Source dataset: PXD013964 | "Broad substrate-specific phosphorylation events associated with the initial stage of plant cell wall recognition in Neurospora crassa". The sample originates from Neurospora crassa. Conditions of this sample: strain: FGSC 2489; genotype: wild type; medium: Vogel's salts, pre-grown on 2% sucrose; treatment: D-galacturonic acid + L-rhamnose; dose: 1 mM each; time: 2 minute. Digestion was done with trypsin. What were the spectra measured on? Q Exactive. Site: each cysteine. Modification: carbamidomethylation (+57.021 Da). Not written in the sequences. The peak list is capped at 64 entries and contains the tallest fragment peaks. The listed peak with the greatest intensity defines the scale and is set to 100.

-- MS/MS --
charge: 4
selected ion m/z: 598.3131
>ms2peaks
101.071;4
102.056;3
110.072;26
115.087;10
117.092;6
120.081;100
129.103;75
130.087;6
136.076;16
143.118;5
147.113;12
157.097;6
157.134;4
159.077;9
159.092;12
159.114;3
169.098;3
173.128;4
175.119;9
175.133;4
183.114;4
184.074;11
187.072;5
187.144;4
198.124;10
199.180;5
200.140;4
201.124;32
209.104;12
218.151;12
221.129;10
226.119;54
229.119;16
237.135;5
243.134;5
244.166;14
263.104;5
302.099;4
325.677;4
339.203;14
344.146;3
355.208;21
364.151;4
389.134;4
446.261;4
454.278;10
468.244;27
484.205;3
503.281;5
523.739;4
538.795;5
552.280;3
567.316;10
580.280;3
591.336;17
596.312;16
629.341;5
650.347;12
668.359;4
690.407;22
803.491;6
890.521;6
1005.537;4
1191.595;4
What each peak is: 147.113 y1 +K | 218.151 y2 +A | 355.208 y3 +H | 454.278 y4 +V | 591.336 y5 +H | 690.407 y6 +V | 803.491 y7 +I | 890.521 y8 +S | 1005.537 y9 +D | 503.281 y9^2+ | 538.795 y10^2+ +A | 1191.595 y11 +D | 596.312 y11^2+ | 157.097 b2 +GV | 130.087 y1-NH3 | 200.140 y2-H2O | 201.124 y2-NH3 | 129.103 a2 | 159.077 int DA-CO | 187.072 int DA | 198.124 int PQ-CO | 209.104 int HA | 226.119 int PQ | 229.119 int EV | 237.135 int VH | 243.134 int IE | 263.104 int FD | 302.099 int DAD | 339.203 int PQI | 344.146 int DID | 364.151 int TFD | 468.244 int PQIE | 567.316 int PQIEV | 668.359 int PQIEVT | 101.071 imm(Q) | 102.056 imm(E) | 110.072 imm(H) | 120.081 imm(F)
Hits:
1) GVPQIEVTFDIDADSIVHVHAK (confidence 99%)
Modifications: none | Molecular formula: C107H168N28O34 | Mass error: -1.9 ppm | Bond coverage: 12 of 21 | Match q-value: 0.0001 | Organism: Neurospora crassa | Order taken from the database: G1-V2, P3-I11